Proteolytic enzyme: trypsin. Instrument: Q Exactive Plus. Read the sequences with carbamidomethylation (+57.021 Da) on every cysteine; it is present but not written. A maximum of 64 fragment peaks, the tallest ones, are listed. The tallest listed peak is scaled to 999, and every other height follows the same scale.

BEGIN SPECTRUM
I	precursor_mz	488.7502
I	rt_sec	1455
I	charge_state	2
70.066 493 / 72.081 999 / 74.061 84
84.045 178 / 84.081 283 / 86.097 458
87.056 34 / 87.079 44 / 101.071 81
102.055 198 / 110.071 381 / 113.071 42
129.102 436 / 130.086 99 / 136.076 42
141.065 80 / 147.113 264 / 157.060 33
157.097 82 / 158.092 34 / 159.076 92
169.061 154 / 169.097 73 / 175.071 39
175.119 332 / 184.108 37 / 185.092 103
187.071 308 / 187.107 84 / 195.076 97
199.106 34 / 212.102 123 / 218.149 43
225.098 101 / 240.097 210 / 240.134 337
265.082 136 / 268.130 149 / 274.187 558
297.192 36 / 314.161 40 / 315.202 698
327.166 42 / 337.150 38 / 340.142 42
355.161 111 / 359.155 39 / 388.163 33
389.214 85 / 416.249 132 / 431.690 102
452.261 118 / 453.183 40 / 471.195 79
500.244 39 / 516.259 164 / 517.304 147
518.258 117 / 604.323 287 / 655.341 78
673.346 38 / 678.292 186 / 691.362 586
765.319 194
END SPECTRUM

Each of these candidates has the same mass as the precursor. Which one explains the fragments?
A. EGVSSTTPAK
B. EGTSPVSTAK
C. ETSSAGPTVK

EGVSSTTPAK, choice A. Matching b and y ions: 6 for A, 3 for B and 1 for C.

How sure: 99%
Peak annotations: 147.113 -> y1; 218.149 -> y2; 315.202 -> y3; 416.249 -> y4; 691.362 -> y7; 187.071 -> b2; 129.102 -> y1-H2O; 130.086 -> y1-NH3; 297.192 -> y3-H2O; 673.346 -> y7-H2O; 169.061 -> b2-H2O; 268.130 -> b3-H2O; 355.161 -> b4-H2O; 102.055 -> a1; 159.076 -> a2; 157.060 -> internal SS-H2O; 157.097 -> internal GV; 169.097 -> internal PA; 175.071 -> internal SS; 187.107 -> internal VS; 199.106 -> internal TP; 70.066 -> imm. P; 72.081 -> imm. V; 74.061 -> imm. T; 84.045 -> imm. E-H2O; 84.081 -> imm. K-NH3